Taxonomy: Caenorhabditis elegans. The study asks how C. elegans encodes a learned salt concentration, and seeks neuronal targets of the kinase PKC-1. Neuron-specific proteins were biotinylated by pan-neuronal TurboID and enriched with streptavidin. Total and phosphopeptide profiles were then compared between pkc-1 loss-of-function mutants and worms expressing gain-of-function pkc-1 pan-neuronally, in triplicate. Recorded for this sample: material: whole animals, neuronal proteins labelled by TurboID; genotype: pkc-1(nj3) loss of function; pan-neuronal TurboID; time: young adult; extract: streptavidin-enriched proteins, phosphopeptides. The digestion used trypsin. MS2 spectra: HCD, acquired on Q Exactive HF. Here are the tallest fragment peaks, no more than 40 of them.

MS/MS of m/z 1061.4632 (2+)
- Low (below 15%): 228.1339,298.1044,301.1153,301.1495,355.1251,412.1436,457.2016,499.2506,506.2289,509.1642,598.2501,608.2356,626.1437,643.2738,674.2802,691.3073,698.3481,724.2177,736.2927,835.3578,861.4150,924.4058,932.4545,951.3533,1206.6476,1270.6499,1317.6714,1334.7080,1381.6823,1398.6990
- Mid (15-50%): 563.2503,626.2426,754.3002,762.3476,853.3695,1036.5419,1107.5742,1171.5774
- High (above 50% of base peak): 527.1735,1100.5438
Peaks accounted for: 228.1339: int(VQ), 298.1044: b3-98, 301.1153: int(DAGG), 355.1251: b4-98, 412.1436: b5-98, 499.2506: y5-64, 506.2289: y4, 527.1735: b6-98, 563.2503: y5, 626.2426: b7-98, 674.2802: y6-17, 691.3073: y6, 698.3481: y7-64, 724.2177: b7, 754.3002: b8-98, 762.3476: y7, 853.3695: b9-98, 861.4150: y8, 924.4058: b10-98, 932.4545: y9, 951.3533: b9, 1036.5419: y11-64, 1100.5438: y11, 1107.5742: y12-64, 1171.5774: y12, 1206.6476: y13-64, 1270.6499: y13, 1334.7080: y14-64, 1381.6823: y14-17, 1398.6990: y14
Proposed sequence: (ac)-S(ph)DAGGDVQVAPAAVAQGPM(ox)DK, 0.99
Modified residues: acetylation on the N-terminus, phosphorylation on S1 and oxidation on M19; Theoretical neutral mass: 2120.9086 Da; Error: +1.5 ppm; Backbone bonds with an ion: 10 of 20; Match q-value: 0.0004; Protein: Small ribosomal subunit protein eS12 (rps-12, P49196); Location: 2-22; Order not shown by the fragments: S1-V7, P11-A12, P18-K21